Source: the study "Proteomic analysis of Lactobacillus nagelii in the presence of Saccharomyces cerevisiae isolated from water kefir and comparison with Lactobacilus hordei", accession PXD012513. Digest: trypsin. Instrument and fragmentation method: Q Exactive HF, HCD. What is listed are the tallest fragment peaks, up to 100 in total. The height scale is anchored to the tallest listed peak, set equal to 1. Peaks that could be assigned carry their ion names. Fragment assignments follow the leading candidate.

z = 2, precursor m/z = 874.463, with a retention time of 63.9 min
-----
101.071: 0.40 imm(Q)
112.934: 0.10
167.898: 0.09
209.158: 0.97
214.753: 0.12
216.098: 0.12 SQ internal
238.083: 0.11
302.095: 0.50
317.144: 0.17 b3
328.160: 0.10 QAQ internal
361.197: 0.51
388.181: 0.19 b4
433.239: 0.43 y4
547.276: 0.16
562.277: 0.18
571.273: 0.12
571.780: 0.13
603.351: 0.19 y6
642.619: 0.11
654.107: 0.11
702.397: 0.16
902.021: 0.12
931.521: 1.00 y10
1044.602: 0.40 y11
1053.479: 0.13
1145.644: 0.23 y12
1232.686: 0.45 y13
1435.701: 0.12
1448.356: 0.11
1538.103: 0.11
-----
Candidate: TSQAQSTIGTAVAVSQAK
P(correct): 90%
Mods: none
Calculated mass: 1746.9112 Da
Bond coverage: 8 of 17
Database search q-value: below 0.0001
Protein: Peptidoglycan endopeptidase (BSQ49_11125, A0A3S6QRJ6)
Position in protein: 370-387
Order not shown by the fragments: T1-Q3, G9-V12, A13-V14, S15-K18